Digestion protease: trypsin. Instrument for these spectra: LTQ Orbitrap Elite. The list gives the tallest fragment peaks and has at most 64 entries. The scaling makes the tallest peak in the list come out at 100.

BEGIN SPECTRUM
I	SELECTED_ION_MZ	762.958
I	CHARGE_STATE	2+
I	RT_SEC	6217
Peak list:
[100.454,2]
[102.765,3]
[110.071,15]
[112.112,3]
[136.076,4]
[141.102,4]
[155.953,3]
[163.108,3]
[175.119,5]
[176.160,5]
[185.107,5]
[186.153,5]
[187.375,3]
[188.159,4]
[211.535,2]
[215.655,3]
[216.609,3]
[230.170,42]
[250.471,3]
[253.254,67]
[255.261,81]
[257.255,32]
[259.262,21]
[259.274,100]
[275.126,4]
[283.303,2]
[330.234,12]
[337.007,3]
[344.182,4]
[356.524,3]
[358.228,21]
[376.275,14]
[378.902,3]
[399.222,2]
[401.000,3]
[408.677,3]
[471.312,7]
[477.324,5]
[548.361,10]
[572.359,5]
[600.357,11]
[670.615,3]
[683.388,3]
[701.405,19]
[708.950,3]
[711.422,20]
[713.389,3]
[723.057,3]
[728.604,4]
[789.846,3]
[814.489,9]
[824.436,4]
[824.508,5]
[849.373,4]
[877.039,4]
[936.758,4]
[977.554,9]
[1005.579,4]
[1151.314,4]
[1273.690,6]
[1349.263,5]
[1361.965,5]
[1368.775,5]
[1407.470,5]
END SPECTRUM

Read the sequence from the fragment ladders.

The precursor m/z of 762.958 at charge 2+ translates to a neutral mass of 1523.901 Da.

For the y series, read from the C-terminus and start from water plus a proton (19.018):
y1 376.275: +357.257 = K(+229.16)
y2 477.324: +101.049 = T
y3 548.361: +71.037 = A
y4 711.422: +163.061 = Y
y5 824.508: +113.086 = L/I
The last y ion falls 700.40 short of MH+, which corresponds to a gap, not read here

The b ions, taken from the N-terminus, build up from a proton (1.007):
b1 358.228: +357.221 = Q with the terminal +229.16
b2 471.312: +113.084 = L/I
b3 600.357: +129.045 = E
b4 701.405: +101.048 = T
b5 814.489: +113.084 = L/I
b6 977.554: +163.065 = Y
From: last b ion; to: whole peptide (MH+ - H2O); difference: 529.34 = a gap, not read here

The sequence assigned to this spectrum is [+229.1629]-QIETIYATK[+229.1629], and its computed mass is 1523.896 Da. The masses do not tell L from I, so that choice is not read from the ladders.

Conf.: very high, 99%
Peaks accounted for: 230.17 = intact tag | 358.23 = b1+ | 711.42 = y4+ | 701.41 = b4+ | 376.28 = y1+ | 330.23 = a1+ | 600.36 = b3+ | 548.36 = y3+ | 977.55 = b6+ | 814.49 = b5+ | 471.31 = b2+ | 572.36 = a3+ | 824.51 = y5+ | 477.32 = y2+ | 136.08 = imm Y | 344.18 = IET internal | 683.39 = b4-H2O+